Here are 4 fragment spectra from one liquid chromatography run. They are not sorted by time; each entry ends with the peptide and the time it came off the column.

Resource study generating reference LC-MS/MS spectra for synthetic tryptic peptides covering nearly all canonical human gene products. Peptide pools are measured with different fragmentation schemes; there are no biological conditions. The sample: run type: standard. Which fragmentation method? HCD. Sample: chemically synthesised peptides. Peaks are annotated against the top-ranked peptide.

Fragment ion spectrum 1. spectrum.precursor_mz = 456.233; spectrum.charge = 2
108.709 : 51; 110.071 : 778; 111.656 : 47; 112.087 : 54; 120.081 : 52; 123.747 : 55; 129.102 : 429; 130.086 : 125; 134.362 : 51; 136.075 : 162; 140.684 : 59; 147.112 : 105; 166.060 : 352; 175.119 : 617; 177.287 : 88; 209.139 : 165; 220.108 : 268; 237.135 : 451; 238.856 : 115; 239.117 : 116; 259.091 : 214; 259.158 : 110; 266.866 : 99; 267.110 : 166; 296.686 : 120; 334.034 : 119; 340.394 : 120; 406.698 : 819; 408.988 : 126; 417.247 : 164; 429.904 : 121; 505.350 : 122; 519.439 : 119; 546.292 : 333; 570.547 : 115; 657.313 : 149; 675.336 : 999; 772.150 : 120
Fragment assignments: 175.119: y1+ +R | 417.247: y3+ +IE | 546.292: y4+ +E | 675.336: y5+ +E | 406.698: y6++ +H | 237.135: b2+ +VH | 657.313: y5-H2O+ | 209.139: a2+ | 239.117: HE-CO internal | 259.091: EE internal | 267.110: HE internal | 110.071: Imm-H | 112.087: Imm-R-NH3
Sequences that fit:
* VHEEIER [near certain, 99%]
Retention time: 15.1 min

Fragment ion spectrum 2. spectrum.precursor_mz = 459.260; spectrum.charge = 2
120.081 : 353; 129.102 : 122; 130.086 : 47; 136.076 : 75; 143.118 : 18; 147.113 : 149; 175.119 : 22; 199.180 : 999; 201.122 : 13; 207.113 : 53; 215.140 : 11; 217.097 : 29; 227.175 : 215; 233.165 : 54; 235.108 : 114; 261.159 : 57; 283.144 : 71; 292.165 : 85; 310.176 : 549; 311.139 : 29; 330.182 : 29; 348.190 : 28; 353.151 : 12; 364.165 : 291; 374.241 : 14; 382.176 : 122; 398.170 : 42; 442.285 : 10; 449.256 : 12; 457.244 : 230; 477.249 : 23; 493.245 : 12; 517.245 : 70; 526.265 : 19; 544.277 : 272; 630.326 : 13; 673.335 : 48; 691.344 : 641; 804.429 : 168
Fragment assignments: 147.113: y1+ +K | 310.176: y2+ +Y | 457.244: y3+ +F | 544.277: y4+ +S | 691.344: y5+ +F | 804.429: y6+ +L | 227.175: b2+ +LL | 374.241: b3+ +F | 129.102: y1-H2O+ | 130.086: y1-NH3+ | 292.165: y2-H2O+ | 526.265: y4-H2O+ | 673.335: y5-H2O+ | 199.180: a2+ | 207.113: FS-CO internal | 217.097: FS-H2O internal | 233.165: LF-CO internal | 235.108: FS internal | 261.159: LF internal | 283.144: FY-CO internal | 311.139: FY internal | 330.182: LFS-H2O internal | 348.190: LFS internal | 364.165: FSF-H2O internal | 382.176: FSF internal | 398.170: SFY internal | 120.081: Imm-F | 136.076: Imm-Y
Sequences that fit:
* LLFSFYK [near certain, 99%]
Retention time: 47.1 min

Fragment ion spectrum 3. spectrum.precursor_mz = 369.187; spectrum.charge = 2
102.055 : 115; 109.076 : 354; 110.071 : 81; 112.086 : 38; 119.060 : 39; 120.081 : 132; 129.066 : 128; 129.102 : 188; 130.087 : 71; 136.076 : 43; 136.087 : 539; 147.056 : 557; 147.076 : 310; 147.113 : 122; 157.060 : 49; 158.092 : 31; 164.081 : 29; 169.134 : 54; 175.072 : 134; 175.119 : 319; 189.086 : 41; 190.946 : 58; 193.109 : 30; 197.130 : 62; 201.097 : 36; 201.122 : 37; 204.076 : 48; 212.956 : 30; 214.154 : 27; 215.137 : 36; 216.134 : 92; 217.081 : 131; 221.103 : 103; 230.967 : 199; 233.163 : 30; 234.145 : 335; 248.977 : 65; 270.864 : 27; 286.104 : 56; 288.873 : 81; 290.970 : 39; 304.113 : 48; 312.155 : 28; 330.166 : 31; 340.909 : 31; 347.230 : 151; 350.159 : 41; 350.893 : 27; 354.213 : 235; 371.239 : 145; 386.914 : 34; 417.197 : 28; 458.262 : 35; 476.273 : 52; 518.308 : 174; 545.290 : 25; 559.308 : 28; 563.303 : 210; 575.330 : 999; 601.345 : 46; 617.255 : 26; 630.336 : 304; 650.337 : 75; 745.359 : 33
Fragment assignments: 147.113: y1+ +K | 234.145: y2+ +S | 347.230: y3+ +I | 476.273: y4+ +E | 563.303: y5+ +S | 650.337: y6+ +S | 175.072: b2+ +SS | 129.102: y1-H2O+ | 130.087: y1-NH3+ | 216.134: y2-H2O+ | 458.262: y4-H2O+ | 545.290: y5-H2O+ | 157.060: b2-H2O+ | 147.076: a2+ | 286.104: SSE-H2O internal | 304.113: SSE internal | 312.155: SEI-H2O internal | 330.166: SEI internal | 417.197: SSEI internal | 102.055: Imm-E
Sequences that fit:
* SSSEISK [near certain, 99%]
Retention time: 20.7 min

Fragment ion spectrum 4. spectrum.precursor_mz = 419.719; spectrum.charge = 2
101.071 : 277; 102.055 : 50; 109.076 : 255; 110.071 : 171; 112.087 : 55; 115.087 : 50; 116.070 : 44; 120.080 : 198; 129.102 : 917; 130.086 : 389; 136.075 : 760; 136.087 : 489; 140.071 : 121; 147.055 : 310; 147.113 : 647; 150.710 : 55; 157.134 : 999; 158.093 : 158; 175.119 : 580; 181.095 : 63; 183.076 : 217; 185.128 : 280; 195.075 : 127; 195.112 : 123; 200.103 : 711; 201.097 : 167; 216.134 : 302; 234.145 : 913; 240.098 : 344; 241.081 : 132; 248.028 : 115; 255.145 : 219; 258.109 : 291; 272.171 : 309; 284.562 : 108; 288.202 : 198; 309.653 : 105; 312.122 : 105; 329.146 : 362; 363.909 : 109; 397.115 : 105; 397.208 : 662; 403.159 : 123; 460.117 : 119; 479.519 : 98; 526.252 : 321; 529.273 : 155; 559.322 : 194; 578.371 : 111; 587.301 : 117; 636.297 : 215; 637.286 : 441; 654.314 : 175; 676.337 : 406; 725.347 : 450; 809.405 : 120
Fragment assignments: 147.113: y1+ +K | 234.145: y2+ +S | 397.208: y3+ +Y | 526.252: y4+ +E | 654.314: y5+ +Q | 725.347: y6+ +A | 185.128: b2+ +LA | 129.102: y1-H2O+ | 130.086: y1-NH3+ | 216.134: y2-H2O+ | 636.297: y5-H2O+ | 637.286: y5-NH3+ | 157.134: a2+ | 200.103: AQ internal | 240.098: QE-H2O internal | 258.109: QE internal | 329.146: AQE internal | 101.071: Imm-Q | 102.055: Imm-E | 136.075: Imm-Y
Sequences that fit:
* LAQEYSK [near certain, 99%]
Retention time: 16.2 min